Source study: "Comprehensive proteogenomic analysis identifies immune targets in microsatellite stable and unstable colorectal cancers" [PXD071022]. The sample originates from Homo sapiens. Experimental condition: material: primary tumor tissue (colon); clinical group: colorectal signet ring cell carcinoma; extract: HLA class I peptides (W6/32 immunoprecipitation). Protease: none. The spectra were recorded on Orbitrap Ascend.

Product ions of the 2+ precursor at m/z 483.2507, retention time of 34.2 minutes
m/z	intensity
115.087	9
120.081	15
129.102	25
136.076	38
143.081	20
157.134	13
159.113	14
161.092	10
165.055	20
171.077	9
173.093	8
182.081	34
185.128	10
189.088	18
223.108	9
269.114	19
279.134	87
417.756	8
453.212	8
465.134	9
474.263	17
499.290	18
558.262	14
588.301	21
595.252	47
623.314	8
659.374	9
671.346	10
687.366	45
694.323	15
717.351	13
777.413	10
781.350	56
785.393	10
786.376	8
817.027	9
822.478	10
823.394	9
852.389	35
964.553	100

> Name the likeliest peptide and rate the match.
STEAKAVPY (99%)

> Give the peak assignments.
136.076 -> imm. Y, 161.092 -> a2, 171.077 -> b2-H2O, 182.081 -> y1, 189.088 -> b2, 279.134 -> y2, 588.301 -> b6, 659.374 -> a7, 687.366 -> b7, 777.413 -> y7

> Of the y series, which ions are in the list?
y1, y2 and y7.